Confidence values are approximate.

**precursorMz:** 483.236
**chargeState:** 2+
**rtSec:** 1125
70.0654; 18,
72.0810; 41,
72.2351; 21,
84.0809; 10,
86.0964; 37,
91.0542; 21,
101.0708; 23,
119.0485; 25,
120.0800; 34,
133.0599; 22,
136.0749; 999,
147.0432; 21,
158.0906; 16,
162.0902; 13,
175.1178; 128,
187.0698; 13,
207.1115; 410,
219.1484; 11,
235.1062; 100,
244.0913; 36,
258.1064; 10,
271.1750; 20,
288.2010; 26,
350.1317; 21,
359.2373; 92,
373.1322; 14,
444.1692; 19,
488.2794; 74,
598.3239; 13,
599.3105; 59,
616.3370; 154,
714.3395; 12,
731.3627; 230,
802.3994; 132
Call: YADQEAIR [99%]
PTMs: none; Calculated monoisotopic mass: 964.4614 Da; Explained intensity: 92%; Cleavages seen: 7 of 7; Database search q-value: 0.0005; Observed mass: 964.457 Da; Residues whose order the peaks leave open: none
Interpreted peaks: 86.0964 immonium L/I, 101.0708 immonium Q, 136.0749 immonium Y, 158.0906 y1-17, 175.1178 y1, 187.0698 internal-AD, 207.1115 a2, 235.1062 b2, 244.0913 internal-DQ, 258.1064 internal-QE, 271.1750 y2-17, 288.2010 y2, 350.1317 b3, 359.2373 y3, 373.1322 internal-DQE, 444.1692 internal-ADQE, 488.2794 y4, 598.3239 y5-18, 599.3105 y5-17, 616.3370 y5, 714.3395 y6-17, 731.3627 y6, 802.3994 y7

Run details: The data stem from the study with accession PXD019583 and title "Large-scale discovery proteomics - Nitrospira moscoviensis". Material from Nitrospira moscoviensis was analysed. Protease for the digest: trypsin. Data acquired on Q Exactive.